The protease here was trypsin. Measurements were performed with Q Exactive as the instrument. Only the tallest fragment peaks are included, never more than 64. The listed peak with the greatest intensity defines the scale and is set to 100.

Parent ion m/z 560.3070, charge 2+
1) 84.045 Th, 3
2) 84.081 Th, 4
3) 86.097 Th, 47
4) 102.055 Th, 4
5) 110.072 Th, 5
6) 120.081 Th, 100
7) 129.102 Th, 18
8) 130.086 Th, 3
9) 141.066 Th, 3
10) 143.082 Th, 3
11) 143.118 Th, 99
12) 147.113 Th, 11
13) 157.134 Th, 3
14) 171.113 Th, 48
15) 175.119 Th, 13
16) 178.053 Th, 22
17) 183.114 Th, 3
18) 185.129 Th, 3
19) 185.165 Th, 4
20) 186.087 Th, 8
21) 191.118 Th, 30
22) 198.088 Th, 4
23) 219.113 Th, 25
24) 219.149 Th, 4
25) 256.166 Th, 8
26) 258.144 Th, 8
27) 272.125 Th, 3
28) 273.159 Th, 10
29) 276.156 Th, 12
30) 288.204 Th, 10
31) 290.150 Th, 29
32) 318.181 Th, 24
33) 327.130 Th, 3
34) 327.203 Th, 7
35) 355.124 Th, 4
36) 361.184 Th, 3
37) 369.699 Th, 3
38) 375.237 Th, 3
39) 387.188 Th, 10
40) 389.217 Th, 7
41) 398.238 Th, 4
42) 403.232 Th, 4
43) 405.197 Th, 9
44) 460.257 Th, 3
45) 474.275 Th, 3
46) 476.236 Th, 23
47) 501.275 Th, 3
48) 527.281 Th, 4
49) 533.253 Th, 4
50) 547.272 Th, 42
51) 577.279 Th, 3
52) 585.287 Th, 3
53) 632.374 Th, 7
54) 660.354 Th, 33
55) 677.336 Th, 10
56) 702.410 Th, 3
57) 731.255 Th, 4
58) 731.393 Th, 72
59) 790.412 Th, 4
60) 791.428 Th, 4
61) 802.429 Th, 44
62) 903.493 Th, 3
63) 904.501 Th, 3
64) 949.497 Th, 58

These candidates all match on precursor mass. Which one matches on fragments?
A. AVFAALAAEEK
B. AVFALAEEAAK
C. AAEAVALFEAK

AVFAALAAEEK, listed as A. Count the b and y ions that match: 13 for A, 8 for B and 3 for C.

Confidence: near certain, 99%
Ions assigned: 120.081 [imm. F] | 143.118 [a2] | 731.393 [y7] | 949.497 [y9] | 171.113 [b2] | 86.097 [imm. L/I] | 802.429 [y8] | 547.272 [y5] | 660.354 [y6] | 191.118 [int FA-28] | 290.150 [int FAA] | 219.113 [int FA] | 318.181 [b3] | 476.236 [y4] | 129.102 [y1-18] | 276.156 [y2] | 147.113 [y1] | 387.188 [y3-18] | 405.197 [y3] | 258.144 [y2-18] | 256.166 [int AAL] | 327.203 [int AALA] | 389.217 [b4] | 102.055 [imm. E] | 84.081 [imm. K-17] | 403.232 [int FAAL] | 143.082 [int AA] | 272.125 [int AAE] | 157.134 [int AL-28] | 460.257 [b5] | 130.086 [y1-17] | 84.045 [imm. E-18] | 185.129 [int AL]